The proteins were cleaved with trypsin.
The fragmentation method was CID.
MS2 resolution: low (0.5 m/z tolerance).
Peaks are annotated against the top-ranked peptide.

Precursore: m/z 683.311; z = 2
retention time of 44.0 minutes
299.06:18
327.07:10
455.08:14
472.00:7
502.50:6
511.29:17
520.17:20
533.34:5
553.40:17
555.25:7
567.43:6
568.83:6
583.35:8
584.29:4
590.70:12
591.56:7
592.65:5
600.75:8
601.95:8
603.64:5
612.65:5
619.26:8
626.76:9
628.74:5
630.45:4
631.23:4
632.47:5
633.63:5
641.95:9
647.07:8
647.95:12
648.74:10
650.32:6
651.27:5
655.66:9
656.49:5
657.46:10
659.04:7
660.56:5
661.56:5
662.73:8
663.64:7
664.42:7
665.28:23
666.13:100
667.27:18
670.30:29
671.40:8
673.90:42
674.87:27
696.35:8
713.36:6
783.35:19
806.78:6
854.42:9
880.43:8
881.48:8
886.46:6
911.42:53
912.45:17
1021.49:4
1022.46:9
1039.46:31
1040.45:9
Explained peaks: 299.06 (a_2), 327.07 (b_2), 455.08 (b_3), 520.17 (y_9^2), 555.25 (y_4), 583.35 (b_5), 584.29 (b_5+i), 601.95 (y_10^2), 670.30 (y_5), 671.40 (y_5+i), 673.90 (p-H2O^2), 696.35 (b_6), 783.35 (y_6), 854.42 (y_7), 911.42 (y_8), 912.45 (y_8+i), 1021.49 (y_9-H2O), 1022.46 (y_9-NH3), 1039.46 (y_9), 1040.45 (y_9+i)
Candidate sequences:
1) YYQGAIDNMYK - secure, 99%
Molecular formula: C62H88N14O19S | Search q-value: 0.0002 | Measured neutral mass: 1364.607 Da | Order not fixed by the main ion series: N8-K11